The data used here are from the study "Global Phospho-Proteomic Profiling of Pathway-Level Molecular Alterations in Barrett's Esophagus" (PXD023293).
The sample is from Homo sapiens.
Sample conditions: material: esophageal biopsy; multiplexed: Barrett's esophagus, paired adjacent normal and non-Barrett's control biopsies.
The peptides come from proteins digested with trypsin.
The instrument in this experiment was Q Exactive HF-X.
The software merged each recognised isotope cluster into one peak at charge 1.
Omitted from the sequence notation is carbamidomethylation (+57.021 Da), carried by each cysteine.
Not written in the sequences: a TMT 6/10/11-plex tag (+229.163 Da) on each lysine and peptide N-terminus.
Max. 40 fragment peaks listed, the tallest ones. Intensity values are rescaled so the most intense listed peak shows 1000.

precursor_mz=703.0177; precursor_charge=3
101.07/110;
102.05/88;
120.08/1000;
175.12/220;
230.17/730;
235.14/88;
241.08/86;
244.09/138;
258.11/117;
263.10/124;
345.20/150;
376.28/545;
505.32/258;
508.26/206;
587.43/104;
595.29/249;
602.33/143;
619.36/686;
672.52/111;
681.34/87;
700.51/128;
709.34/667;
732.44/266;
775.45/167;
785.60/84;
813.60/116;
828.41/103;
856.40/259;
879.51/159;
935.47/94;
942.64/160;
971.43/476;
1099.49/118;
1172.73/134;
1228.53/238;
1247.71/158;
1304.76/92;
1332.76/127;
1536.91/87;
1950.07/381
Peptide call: DYSNFDQEFLNEK (0.99)
Modifications: only the fixed ones; Monoisotopic mass: 2106.0311 Da; Mass error: +0.1 ppm; Intensity explained: 75%; Cleavages seen: 12 of 12; Residues the ladder does not order: none
Peak annotations: Imm-F 120.08; tag ion 230.17; y3 619.36; b4 709.34; y1 376.28; b6 971.43; y4 732.44; b5 856.40; y2 505.32; b3 595.29; b8 1228.53; b2 508.26; y5 879.51; b1 345.20; y3-NH3 602.33; int(DQ) 244.09; int(FD) 263.10; b7 1099.49; int(QE) 258.11; Imm-Q 101.07; a5 828.41; Imm-E 102.05; a4 681.34